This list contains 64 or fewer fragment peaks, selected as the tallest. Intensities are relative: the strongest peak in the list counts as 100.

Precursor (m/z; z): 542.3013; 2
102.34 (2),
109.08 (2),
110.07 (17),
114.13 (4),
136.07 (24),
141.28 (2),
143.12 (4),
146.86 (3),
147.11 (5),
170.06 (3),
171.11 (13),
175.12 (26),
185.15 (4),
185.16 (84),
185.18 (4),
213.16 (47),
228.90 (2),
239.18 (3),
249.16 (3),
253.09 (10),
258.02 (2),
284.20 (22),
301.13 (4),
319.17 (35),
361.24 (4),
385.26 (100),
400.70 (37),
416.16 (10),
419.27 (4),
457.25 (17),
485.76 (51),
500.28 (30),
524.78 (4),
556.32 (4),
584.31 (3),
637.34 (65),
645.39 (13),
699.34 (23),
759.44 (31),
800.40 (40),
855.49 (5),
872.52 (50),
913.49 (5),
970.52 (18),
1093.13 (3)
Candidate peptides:
#1 LGLYHDPLR 99%
PTMs: none
Monoisotopic mass: 1082.5873 Da
Matched intensity: 66%
Bonds covered: 7 of 8
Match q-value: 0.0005
From protein: Potassium voltage-gated channel subfamily B member 1 (Kcnb1, Q03717)
Position in protein: 687-695
Organism: Mus musculus
Termini: one end was not made by the enzyme
Stretches of unproven order: P7-L8
Matched peaks:
- 110.07: immonium H
- 136.07: immonium Y
- 143.12: a2
- 171.11: b2
- 175.12: y1
- 253.09: HD internal
- 284.20: b3
- 301.13: YH internal
- 319.17: y5 2+
- 385.26: y3
- 400.70: y6 2+
- 416.16: YHD internal
- 457.25: y7 2+
- 485.76: y8 2+
- 500.28: y4
- 556.32: a5
- 584.31: b5
- 637.34: y5
- 699.34: b6
- 800.40: y6
- 913.49: y7
- 970.52: y8

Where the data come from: Sample organism: Mus musculus. Recorded for this sample: material: brain. enzyme=trypsin. Instrument | Q Exactive.